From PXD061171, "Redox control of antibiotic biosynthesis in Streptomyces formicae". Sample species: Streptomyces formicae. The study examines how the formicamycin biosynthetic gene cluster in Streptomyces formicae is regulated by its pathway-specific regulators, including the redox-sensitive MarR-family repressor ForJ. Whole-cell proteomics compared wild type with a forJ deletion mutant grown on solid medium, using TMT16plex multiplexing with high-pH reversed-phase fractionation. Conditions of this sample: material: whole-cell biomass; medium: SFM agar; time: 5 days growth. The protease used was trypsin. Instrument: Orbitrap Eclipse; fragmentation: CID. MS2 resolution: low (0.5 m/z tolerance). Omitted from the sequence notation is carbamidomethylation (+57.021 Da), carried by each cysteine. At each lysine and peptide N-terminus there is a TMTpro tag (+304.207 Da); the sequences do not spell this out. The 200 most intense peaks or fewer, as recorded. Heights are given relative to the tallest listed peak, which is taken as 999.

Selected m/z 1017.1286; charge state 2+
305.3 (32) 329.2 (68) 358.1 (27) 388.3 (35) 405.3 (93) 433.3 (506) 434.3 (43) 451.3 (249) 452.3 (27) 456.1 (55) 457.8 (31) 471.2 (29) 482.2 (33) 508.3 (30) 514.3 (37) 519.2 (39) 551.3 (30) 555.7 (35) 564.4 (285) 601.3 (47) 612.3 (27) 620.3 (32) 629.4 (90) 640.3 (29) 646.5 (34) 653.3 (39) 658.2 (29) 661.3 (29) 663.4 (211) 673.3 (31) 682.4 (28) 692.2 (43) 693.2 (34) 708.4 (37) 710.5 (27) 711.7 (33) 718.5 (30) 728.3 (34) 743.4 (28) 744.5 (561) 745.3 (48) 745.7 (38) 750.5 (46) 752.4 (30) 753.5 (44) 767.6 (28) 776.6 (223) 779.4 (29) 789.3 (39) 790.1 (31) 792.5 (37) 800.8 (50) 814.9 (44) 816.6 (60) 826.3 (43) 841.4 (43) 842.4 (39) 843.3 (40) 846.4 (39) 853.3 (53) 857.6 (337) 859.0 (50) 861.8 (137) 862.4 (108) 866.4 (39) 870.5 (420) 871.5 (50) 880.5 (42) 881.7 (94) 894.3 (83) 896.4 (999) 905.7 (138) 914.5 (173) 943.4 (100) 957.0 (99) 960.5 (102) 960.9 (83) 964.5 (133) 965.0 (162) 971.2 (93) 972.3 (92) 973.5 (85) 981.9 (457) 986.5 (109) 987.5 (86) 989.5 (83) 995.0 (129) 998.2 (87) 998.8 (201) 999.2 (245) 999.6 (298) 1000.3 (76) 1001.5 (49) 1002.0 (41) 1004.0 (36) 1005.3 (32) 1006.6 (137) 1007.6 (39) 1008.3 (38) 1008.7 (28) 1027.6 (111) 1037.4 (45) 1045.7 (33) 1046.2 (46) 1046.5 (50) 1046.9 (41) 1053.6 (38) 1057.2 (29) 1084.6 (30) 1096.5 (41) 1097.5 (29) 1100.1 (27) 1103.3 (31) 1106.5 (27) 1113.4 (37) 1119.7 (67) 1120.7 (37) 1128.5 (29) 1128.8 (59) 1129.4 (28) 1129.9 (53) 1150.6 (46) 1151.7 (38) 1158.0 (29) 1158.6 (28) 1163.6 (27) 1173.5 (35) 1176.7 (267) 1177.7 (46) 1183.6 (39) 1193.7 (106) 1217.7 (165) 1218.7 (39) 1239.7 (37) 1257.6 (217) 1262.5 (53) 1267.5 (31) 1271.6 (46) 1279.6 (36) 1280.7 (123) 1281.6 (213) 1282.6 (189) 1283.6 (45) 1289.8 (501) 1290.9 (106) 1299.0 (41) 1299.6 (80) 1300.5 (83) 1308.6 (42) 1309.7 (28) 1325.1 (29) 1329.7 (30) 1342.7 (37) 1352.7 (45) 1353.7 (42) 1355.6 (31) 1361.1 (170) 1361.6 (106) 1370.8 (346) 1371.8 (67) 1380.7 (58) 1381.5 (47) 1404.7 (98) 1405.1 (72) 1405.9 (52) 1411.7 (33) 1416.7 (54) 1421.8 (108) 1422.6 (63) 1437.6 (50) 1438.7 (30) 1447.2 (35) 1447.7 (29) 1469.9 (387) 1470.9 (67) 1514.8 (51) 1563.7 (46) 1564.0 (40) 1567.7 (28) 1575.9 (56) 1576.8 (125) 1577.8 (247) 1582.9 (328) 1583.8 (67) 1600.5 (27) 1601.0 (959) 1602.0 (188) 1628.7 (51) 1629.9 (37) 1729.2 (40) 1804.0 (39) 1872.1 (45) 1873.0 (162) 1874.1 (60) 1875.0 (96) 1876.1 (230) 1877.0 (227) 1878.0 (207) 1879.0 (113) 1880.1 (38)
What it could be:
1. QPVDLGLTEIVLK, probability 0.99
Modifications: only the fixed ones
Molecular formula: C81[13C]14H163N17[15N]4O26
Precursor error: -0.1 ppm
Bond coverage: 11 of 12
Protein: Chromosomal replication initiator protein DnaA (dnaA, A0A291QBA1)
Organism: Streptomyces formicae
Observed mass: 2032.243 Da
Order not shown by the fragments: P2-V3
Peak assignments:
405.3	a1+
433.3	b1+
451.3	y1+
452.3	y1+ 13C
564.4	y2+
601.3	a3+
612.3	b3-NH3+
629.4	b3+
663.4	y3+
744.5	b4+
745.3	b4+ 13C
776.6	y4+
857.6	b5+
896.4	b6-H2O+
905.7	y5+
914.5	b6+
999.6	a7+
1006.6	y6+
1007.6	y6+ 13C
1027.6	b7+
1119.7	y7+
1120.7	y7+ 13C
1176.7	y8+
1177.7	y8+ 13C
1239.7	b9-H2O+
1257.6	b9+
1289.8	y9+
1290.9	y9+ 13C
1352.7	b10-H2O+
1370.8	b10+
1371.8	b10+ 13C
1404.7	y10+
1469.9	b11+
1470.9	b11+ 13C
1582.9	b12+
1583.8	b12+ 13C
1601.0	y12+
1602.0	y12+ 13C